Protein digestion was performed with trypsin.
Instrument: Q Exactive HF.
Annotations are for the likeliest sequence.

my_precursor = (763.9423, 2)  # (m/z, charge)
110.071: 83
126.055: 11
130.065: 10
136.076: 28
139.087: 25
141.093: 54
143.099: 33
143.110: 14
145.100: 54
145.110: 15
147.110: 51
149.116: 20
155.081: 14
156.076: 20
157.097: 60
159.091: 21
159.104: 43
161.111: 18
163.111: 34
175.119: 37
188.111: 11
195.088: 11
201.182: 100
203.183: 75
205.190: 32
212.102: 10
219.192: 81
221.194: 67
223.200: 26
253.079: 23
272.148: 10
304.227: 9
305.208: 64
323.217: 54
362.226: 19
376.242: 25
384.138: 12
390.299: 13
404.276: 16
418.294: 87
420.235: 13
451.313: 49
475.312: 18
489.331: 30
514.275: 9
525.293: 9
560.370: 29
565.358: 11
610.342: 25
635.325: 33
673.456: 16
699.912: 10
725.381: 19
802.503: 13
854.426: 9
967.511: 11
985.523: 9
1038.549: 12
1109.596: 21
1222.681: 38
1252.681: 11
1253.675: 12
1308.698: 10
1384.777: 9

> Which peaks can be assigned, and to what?
- b1, 418.29
- y1, 451.31
- b2, 489.33
- b3, 560.37
- y8, 1109.60
- y4, 725.38
- b4, 673.46
- b5, 802.50
- a1, 390.30
- y7, 1038.55
- y3, 565.36
- y6, 967.51
- y5, 854.43

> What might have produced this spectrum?
[iTRAQ8plex]-LAALEC[Carbamidomethyl]GGK[iTRAQ8plex], 99%

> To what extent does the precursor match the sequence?
The theoretical m/z is 763.9447, which gives an error of -3.1 ppm.

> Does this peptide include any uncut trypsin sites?
Zero missed sites.

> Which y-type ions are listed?
y1, y3, y4, y5, y6, y7 and y8.